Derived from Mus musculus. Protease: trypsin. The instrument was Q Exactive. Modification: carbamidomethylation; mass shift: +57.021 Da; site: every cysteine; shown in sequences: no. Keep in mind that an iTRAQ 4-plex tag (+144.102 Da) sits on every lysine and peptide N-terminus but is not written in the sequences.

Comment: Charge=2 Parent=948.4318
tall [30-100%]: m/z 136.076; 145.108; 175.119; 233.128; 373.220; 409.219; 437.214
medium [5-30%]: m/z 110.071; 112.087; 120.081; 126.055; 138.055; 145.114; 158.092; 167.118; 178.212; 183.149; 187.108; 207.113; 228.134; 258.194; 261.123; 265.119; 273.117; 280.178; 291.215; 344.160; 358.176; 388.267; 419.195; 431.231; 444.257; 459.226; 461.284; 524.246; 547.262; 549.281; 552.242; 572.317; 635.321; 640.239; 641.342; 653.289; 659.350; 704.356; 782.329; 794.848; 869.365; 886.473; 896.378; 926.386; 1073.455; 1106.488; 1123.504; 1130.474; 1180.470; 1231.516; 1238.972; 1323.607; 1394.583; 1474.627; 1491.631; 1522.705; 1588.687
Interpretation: YPPYTGFGSEEDSFR
Assignment confidence: confident
Runners-up: none found
Modified residues: only the fixed ones
Molecular formula: C84[13C]3H118N19[15N]O28
Mass error: -0.3 ppm
Share of listed intensity explained: 57%
Bond coverage: 13 of 14
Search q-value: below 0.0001
Protein: EF-hand domain-containing family member C2 (Efhc2, Q9D485)
Position in protein: 390-404
Order not shown by the fragments: S13-F14
Ion assignments: {"y(1)": 175.12, "y(3)": 409.22, "cleaved tag": 145.11, "immonium Y": 136.08, "int. PY-CO": 233.13, "y(10)": 1130.47, "y(12)": 1394.58, "y(11)": 1231.52, "y(13)": 1491.63, "immonium F": 120.08, "int. PY": 261.12, "y(1)-NH3": 158.09, "y(4)": 524.25, "y(8)": 926.39, "y(5)": 653.29, "int. PPY": 358.18, "y(9)": 1073.46, "y(14)++": 794.85, "y(7)": 869.37, "y(14)": 1588.69, "a(1)": 280.18, "int. PPYT": 459.23, "immonium R-NH3": 112.09, "int. PYTG": 419.20, "y(6)": 782.33, "int. YT": 265.12}